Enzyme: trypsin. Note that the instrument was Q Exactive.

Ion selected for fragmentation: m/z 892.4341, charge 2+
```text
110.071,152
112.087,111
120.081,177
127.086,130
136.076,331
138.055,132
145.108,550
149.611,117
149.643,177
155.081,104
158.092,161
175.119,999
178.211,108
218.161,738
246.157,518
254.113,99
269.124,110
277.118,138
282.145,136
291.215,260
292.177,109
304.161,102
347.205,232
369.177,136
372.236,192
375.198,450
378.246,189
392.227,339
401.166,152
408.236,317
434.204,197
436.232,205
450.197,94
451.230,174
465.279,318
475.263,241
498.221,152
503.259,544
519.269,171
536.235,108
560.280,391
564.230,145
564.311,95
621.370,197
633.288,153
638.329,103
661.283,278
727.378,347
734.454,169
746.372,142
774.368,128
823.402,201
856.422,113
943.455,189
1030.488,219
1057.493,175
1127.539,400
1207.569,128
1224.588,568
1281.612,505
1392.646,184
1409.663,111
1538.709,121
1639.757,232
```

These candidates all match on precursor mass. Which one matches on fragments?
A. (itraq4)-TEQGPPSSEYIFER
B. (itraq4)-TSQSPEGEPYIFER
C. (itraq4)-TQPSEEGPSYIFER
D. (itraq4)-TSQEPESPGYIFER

Candidate A: (itraq4)-TEQGPPSSEYIFER.

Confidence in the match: 0.99
Annotated peaks:
175.119,y1
218.161,a1
1224.588,y10
145.108,whole tag
503.259,b3
246.157,b1
1281.612,y11
375.198,b2
1127.539,y9
560.280,b4
727.378,y5
136.076,imm(Y)
661.283,int(PPSSEY)
475.263,a3
347.205,a2
1030.488,y8
823.402,b7-H2O
434.204,y3-NH3
943.455,y7
1392.646,y12-NH3
120.081,imm(F)
1057.493,b9
451.230,y3
158.092,y1-NH3
401.166,int(PSSE)
498.221,int(PPSSE)
564.230,int(PSSEY)
277.118,int(FE)
282.145,int(PPS)
369.177,int(PPSS)
127.086,int(GP-CO)
1207.569,y10-NH3
1538.709,y13
856.422,y6
112.087,imm(R-NH3)
1409.663,y12
155.081,int(GP)
304.161,y2
564.311,y4